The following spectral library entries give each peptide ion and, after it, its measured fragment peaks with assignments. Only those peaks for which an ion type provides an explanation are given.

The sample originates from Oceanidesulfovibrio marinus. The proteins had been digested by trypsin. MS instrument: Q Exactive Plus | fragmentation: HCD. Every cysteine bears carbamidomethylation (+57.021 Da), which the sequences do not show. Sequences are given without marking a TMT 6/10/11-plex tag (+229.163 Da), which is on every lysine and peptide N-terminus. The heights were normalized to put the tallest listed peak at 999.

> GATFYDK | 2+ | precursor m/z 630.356
#1 136.076 = 38 (imm(Y))
#2 230.170 = 849 (intact tag)
#3 287.191 = 79 (b1)
#4 330.233 = 137 (a2)
#5 358.228 = 415 (b2)
#6 376.275 = 999 (y1)
#7 459.274 = 70 (b3)
#8 473.292 = 41 (y2-H2O)
#9 491.302 = 108 (y2)
#10 621.345 = 47 (precursor-H2O^2)
#11 654.364 = 69 (y3)
#12 769.407 = 38 (b5)
#13 884.431 = 145 (b6)
Estimated confidence: secure, 99%

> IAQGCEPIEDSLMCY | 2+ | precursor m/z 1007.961
#1 104.053 = 103 (imm(M))
#2 133.043 = 204 (imm(C(cam)))
#3 136.075 = 121 (imm(Y))
#4 230.170 = 141 (intact tag)
#5 314.098 = 170 (int(EDS-H2O))
#6 324.100 = 252 (y2-H2O)
#7 332.108 = 74 (int(EDS))
#8 340.186 = 256 (int(EPI))
#9 342.111 = 989 (y2)
#10 343.253 = 134 (b1)
#11 414.291 = 158 (b2)
#12 455.213 = 230 (int(PIED))
#13 473.150 = 173 (y3)
#14 542.245 = 75 (int(PIEDS))
#15 542.349 = 187 (b3)
#16 599.371 = 68 (b4)
#17 759.401 = 184 (b5)
#18 860.451 = 71 (a6)
#19 888.443 = 999 (b6)
#20 1070.582 = 66 (a8)
#21 1098.580 = 315 (b8)
#22 1227.621 = 106 (b9)
#23 1342.650 = 108 (b10)
#24 1411.671 = 115 (b11-H2O)
#25 1429.683 = 105 (b11)
#26 1542.765 = 107 (b12)
#27 1673.806 = 65 (b13)
Estimated confidence: secure, 99%

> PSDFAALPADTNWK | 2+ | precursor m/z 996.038
#1 120.081 = 28 (imm(F))
#2 159.092 = 31 (imm(W))
#3 230.170 = 705 (intact tag)
#4 376.275 = 434 (y1)
#5 386.259 = 30 (a2)
#6 414.255 = 84 (b2)
#7 529.281 = 977 (b3)
#8 562.355 = 211 (y2)
#9 676.349 = 162 (b4)
#10 676.400 = 59 (y3)
#11 719.394 = 40 (a5)
#12 747.387 = 265 (b5)
#13 777.445 = 512 (y4)
#14 790.432 = 46 (a6)
#15 818.424 = 606 (b6)
#16 892.472 = 80 (y5)
#17 903.514 = 85 (a7)
#18 931.508 = 951 (b7)
#19 963.510 = 34 (y6)
#20 987.031 = 165 (precursor-H2O^2)
#21 987.529 = 252 (precursor-NH3^2)
#22 1043.539 = 31 (y7-NH3)
#23 1060.562 = 999 (y7)
#24 1099.604 = 35 (b9)
#25 1173.647 = 195 (y8)
#26 1214.625 = 249 (b10)
#27 1244.682 = 138 (y9)
#28 1315.718 = 104 (y10)
#29 1429.715 = 45 (b12)
#30 1462.789 = 248 (y11)
#31 1615.785 = 34 (b13)
Estimated confidence: secure, 99%